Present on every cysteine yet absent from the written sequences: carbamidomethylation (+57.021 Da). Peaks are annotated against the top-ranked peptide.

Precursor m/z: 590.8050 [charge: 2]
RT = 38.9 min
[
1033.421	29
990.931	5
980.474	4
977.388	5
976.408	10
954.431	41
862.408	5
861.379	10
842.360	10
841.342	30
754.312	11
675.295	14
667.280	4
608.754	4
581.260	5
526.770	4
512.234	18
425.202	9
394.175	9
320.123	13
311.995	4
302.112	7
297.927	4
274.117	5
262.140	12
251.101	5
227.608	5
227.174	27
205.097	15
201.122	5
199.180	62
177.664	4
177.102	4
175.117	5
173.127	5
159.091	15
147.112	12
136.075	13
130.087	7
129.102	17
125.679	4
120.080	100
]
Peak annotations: y1 = 147.112, y3 = 394.175, y5 = 667.280, y6 = 754.312, y7 = 841.342, y8 = 954.431, b2 = 227.174, y1-H2O = 129.102, y1-NH3 = 130.087, a2 = 199.180, imm. W = 159.091
Candidate peptides:
1. LILSSSWCSK	almost certain
Precursor error: -0.3 ppm | Bonds covered: 6 of 9 | Protein: acylaminoacyl-peptidase (dpf-5, Q9TYX1) | Precursor neutral mass: 1179.595 Da

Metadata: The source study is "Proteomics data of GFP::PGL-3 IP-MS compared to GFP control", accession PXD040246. Species: Caenorhabditis elegans. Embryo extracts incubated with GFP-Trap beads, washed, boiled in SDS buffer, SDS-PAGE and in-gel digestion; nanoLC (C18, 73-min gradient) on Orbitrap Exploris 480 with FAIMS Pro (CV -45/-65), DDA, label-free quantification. Conditions of this sample: material: embryos; treatment: heat stress (26 °C); extract: GFP-Trap immunoprecipitation. Digestion protease: trypsin. Instrument: Orbitrap Exploris 480 (fragmentation by HCD).